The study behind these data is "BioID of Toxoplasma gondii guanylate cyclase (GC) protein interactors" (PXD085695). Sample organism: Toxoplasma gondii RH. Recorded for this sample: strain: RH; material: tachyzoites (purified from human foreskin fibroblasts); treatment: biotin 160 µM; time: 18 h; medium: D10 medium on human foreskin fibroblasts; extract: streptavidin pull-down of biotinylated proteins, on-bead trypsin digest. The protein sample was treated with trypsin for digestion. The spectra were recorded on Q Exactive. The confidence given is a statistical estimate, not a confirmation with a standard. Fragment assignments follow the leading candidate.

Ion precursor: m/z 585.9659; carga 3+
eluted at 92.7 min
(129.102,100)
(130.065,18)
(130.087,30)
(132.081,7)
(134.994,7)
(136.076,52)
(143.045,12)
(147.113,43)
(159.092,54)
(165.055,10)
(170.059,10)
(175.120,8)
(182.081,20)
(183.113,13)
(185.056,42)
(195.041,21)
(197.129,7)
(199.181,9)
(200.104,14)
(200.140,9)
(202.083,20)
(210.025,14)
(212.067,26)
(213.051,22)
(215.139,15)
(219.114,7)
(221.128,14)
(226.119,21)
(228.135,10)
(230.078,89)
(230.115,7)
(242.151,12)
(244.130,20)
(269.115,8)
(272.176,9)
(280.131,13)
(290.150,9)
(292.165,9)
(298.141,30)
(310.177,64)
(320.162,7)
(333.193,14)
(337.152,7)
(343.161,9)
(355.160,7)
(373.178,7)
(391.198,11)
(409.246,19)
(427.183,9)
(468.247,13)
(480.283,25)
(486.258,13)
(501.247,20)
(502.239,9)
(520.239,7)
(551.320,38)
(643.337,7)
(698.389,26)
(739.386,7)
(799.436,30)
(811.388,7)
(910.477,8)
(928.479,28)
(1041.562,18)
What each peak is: 129.102 (y1-H2O), 230.078 (b2), 310.177 (y2), 136.076 (immonium Y), 147.113 (y1), 551.320 (y5), 130.087 (y1-NH3), 799.436 (y7), 928.479 (y8), 698.389 (y6), 212.067 (b2-H2O), 480.283 (y4), 213.051 (b2-NH3), 202.083 (a2), 244.130 (DK internal), 409.246 (y3), 1041.562 (y9), 486.258 (IEDK internal), 242.151 (AAV internal), 391.198 (TFAA internal), 228.135 (NI internal), 200.140 (NI-CO internal), 290.150 (FAA internal), 292.165 (y2-H2O), 343.161 (b3), 910.477 (y8-H2O), 811.388 (b7-NH3), 219.114 (FA internal), 320.162 (TFA internal)
Rank 1: DNIEDKLETFAAVYK
Conf.: 99%
Close rivals: n/a
Molecular formula: C79H122N18O27
Monoisotopic mass: 1754.8727 Da
Intensity explained: 61%
Cleavages seen: 11 of 14
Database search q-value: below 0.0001
Species: Toxoplasma gondii
Precursor neutral mass: 1754.876 Da